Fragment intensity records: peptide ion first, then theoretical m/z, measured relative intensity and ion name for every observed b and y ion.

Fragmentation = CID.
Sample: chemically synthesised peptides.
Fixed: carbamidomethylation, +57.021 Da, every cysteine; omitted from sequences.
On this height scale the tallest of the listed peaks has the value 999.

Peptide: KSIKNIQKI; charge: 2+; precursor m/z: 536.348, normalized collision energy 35
943.594=220 (y8), 856.561=70 (y7), 812.499=380 (b7)
743.477=70 (y6), 684.440=70 (b6), 615.382=80 (y5)
501.340=20 (y4), 472.300=310 (y8 2+), 470.801=999 (b8 2+)
457.313=80 (b4), 428.784=20 (y7 2+), 406.753=30 (b7 2+)
388.255=30 (y3), 372.242=10 (y6 2+), 329.218=20 (b3)
260.197=150 (y2)

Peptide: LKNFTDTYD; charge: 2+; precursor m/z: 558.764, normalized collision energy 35
1003.437=114 (y8), 983.483=999 (b8), 875.342=797 (y7)
820.420=898 (b7), 761.299=139 (y6), 719.372=759 (b6)
614.230=670 (y5), 604.345=974 (b5), 513.183=696 (y4)
503.298=771 (b4), 502.222=329 (y8 2+), 492.245=986 (b8 2+)
410.714=63 (b7 2+), 398.156=316 (y3), 360.190=13 (b6 2+)
356.229=139 (b3), 297.108=746 (y2), 242.186=367 (b2)

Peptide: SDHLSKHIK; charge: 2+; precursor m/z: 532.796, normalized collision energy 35
918.479=220 (b8), 862.526=30 (y7), 805.395=10 (b7)
725.467=180 (y6), 668.336=120 (b6), 612.383=290 (y5)
540.241=30 (b5), 525.351=70 (y4), 489.280=30 (y8 2+)
459.743=310 (b8 2+), 453.209=140 (b4), 431.767=999 (y7 2+)
403.201=20 (b7 2+), 397.256=180 (y3), 340.125=170 (b3)
260.197=80 (y2)

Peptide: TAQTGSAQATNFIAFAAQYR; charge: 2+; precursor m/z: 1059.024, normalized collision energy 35
1944.956=20 (y18), 1942.929=20 (b19), 1816.898=30 (y17)
1779.866=40 (b18), 1715.850=80 (y16), 1658.828=70 (y15)
1651.807=70 (b17), 1580.770=110 (b16), 1571.797=130 (y14)
1509.733=150 (b15), 1500.759=260 (y13), 1372.701=450 (y12)
1362.665=160 (b14), 1301.664=470 (y11), 1291.628=210 (b13)
1200.616=290 (y10), 1178.544=140 (b12), 1086.573=270 (y9)
1031.475=100 (b11), 1008.500=40 (y19 2+), 972.982=260 (y18 2+)
939.505=350 (y8), 917.432=70 (b10), 908.952=70 (y17 2+)
858.429=20 (y16 2+), 829.918=10 (y15 2+), 826.421=999 (y7)
816.385=120 (b9), 755.383=669 (y6), 750.883=20 (y13 2+)
745.348=90 (b8), 617.289=50 (b7), 608.315=579 (y5)
546.252=20 (b6), 537.278=420 (y4), 466.241=180 (y3)
459.220=20 (b5), 402.198=20 (b4), 338.182=60 (y2)

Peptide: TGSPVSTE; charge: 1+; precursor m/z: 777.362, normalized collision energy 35
630.309=210 (b7), 619.293=160 (y6), 532.261=999 (y5)
529.262=160 (b6), 442.230=330 (b5), 336.140=50 (y3)

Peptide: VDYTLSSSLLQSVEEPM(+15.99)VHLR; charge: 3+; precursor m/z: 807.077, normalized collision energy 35
1160.578=80 (y20 2+), 1103.065=310 (y19 2+), 1079.562=20 (b10)
1026.504=40 (y8), 1021.533=240 (y18 2+), 971.009=440 (y17 2+)
966.478=20 (b9), 914.467=999 (y16 2+), 897.461=40 (y7)
870.951=290 (y15 2+), 853.394=20 (b8), 827.435=180 (y14 2+)
783.919=110 (y13 2+), 768.419=60 (y6), 766.362=30 (b7)
727.377=100 (y12 2+), 679.330=40 (b6), 671.366=40 (y5)
670.835=60 (y11 2+), 606.806=40 (y10 2+), 592.298=130 (b5)
563.290=20 (y9 2+), 524.330=10 (y4), 513.755=10 (y8 2+)
479.214=40 (b4), 425.262=10 (y3), 384.713=30 (y6 2+)
378.166=20 (b3)

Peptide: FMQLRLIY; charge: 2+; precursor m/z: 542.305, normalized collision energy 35
902.528=874 (b7), 805.493=362 (y6), 789.444=362 (b6)
677.434=212 (y5), 676.360=112 (b5), 564.350=112 (y4)
520.259=412 (b4), 468.770=50 (y7 2+), 451.768=999 (b7 2+)
408.249=50 (y3), 407.175=125 (b3), 403.250=112 (y6 2+)
395.226=200 (b6 2+), 295.165=150 (y2), 279.116=112 (b2)
182.081=387 (y1)

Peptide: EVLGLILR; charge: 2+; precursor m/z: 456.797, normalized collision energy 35
738.476=10 (b7), 684.477=210 (y6), 571.393=310 (y5)
514.371=100 (y4), 512.308=50 (b5), 401.287=999 (y3)
399.224=20 (b4), 392.276=30 (y7 2+), 342.202=320 (b3)
288.203=410 (y2), 229.118=70 (b2), 175.119=70 (y1)

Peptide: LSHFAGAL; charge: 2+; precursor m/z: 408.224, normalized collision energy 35
702.357=50 (y7), 684.346=999 (b7), 615.325=30 (y6)
613.309=120 (b6), 556.288=110 (b5), 485.251=40 (b4)
478.266=30 (y5), 342.677=120 (b7 2+), 338.182=40 (b3)
331.198=30 (y4), 260.160=30 (y3), 203.139=70 (y2)
132.102=250 (y1)

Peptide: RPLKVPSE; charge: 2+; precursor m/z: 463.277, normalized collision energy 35
769.445=70 (y7), 691.461=20 (b6), 672.393=10 (y6)
594.409=999 (b5), 559.309=20 (y5), 495.340=150 (b4)
431.214=120 (y4), 389.750=280 (b7 2+), 385.226=30 (y7 2+)
367.245=50 (b3), 346.234=120 (b6 2+), 332.145=829 (y3)
297.708=20 (b5 2+), 254.161=20 (b2), 235.092=120 (y2)
148.060=20 (y1)